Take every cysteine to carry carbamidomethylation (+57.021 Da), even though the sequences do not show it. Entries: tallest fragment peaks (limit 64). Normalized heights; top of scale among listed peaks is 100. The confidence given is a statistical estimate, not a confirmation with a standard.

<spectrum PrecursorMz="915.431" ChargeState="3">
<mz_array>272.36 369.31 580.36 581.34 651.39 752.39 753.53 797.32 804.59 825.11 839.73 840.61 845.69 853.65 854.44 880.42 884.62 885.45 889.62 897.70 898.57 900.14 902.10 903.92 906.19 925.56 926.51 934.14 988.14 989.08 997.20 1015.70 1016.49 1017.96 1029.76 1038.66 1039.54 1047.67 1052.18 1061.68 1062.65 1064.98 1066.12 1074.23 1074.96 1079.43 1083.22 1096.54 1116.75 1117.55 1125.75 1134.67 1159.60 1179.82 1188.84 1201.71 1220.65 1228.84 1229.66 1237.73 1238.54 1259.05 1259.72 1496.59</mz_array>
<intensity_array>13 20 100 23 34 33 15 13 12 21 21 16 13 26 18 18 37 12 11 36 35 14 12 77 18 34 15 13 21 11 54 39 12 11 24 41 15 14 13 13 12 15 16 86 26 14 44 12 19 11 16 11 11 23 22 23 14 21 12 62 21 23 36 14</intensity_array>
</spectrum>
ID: LTYVQFDEYFENVENTTAPNPPR
Reliability: 90%
Bonds covered: 7 of 22 | Residues the ladder does not order: L1-V4, Q5-Y9, F10-V13, N15-T17, P19-N20, P21-R23
Identified fragments: 369.31 -> y3, 580.36 -> y5, 651.39 -> y6, 1096.54 -> y10, 1134.67 -> y19²⁺, 1159.60 -> b9, 825.11 -> b13²⁺, 889.62 -> b14²⁺, 1047.67 -> b17²⁺, 1083.22 -> b18²⁺, 1188.84 -> b20²⁺, 1061.68 -> y18-H2O²⁺, 880.42 -> b14-H2O²⁺, 1038.66 -> b17-H2O²⁺, 1074.23 -> b18-H2O²⁺, 752.39 -> y7 or b6, 988.14 -> b16-H2O²⁺ or y17-H2O²⁺, 997.20 -> y17²⁺ or b16²⁺, 581.34 -> y5 isotope

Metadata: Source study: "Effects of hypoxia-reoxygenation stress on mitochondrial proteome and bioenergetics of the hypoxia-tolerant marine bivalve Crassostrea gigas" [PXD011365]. Sample species: Magallana gigas. Recorded for this sample: material: gill mitochondria; extract: phosphoprotein-enriched mitochondrial proteins. Peptides were produced with trypsin as the protease. Low-resolution MS/MS; allow 0.5 m/z on fragment masses.